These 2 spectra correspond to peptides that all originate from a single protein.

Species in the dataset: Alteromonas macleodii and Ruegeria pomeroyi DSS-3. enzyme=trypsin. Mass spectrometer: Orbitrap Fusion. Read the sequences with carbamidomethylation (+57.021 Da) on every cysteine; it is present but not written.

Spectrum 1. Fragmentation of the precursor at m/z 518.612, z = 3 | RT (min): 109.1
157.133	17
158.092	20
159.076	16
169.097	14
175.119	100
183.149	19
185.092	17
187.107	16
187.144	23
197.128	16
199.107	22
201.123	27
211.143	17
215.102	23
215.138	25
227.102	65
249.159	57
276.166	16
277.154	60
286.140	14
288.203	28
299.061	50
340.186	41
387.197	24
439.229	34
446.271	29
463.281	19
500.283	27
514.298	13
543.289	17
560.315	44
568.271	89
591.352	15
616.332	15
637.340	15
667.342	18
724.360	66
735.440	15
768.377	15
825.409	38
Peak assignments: y1 at 175.119, y3 at 439.229, y4 at 568.271, y5 at 667.342, y6 at 724.360, y7 at 825.409, b2 at 277.154, b5 at 616.332, y1-NH3 at 158.092, a2 at 249.159, TG internal at 159.076, LP-CO internal at 183.149, IT-CO internal at 187.144, IT-H2O internal at 197.128, PE-CO internal at 199.107, LP internal at 211.143, IT internal at 215.138, PE internal at 227.102, GVE internal at 286.140, LPE internal at 340.186
Sequence: YLLPEITGVETYR
Confidence: confident, 99%

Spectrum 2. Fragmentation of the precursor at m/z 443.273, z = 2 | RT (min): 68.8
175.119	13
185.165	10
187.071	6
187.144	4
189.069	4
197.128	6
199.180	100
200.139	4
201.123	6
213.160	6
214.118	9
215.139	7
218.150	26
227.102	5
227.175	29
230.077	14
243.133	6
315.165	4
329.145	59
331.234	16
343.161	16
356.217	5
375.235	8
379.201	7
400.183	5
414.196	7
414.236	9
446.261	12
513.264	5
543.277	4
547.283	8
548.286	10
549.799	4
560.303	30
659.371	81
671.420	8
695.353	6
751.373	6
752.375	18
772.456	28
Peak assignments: y2 at 218.150, y3 at 331.234, y4 at 446.261, y5 at 560.303, y6 at 659.371, y7 at 772.456, b2 at 227.175, y2-H2O at 200.139, y2-NH3 at 201.123, y5-NH3 at 543.277, a2 at 199.180, LV-CO internal at 185.165, LV internal at 213.160, VN internal at 214.118, ND internal at 230.077, VND internal at 329.145, NDI internal at 343.161, NDIA internal at 414.196
Sequence: LLVNDIAK
Confidence: confident, 99%

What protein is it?
Lipoprotein, putative (SPO1250, Q5LU10, Ruegeria pomeroyi).

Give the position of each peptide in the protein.
YLLPEITGVETYR (22-34), LLVNDIAK (173-180).

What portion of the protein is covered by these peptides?
21 of 185 residues (11%).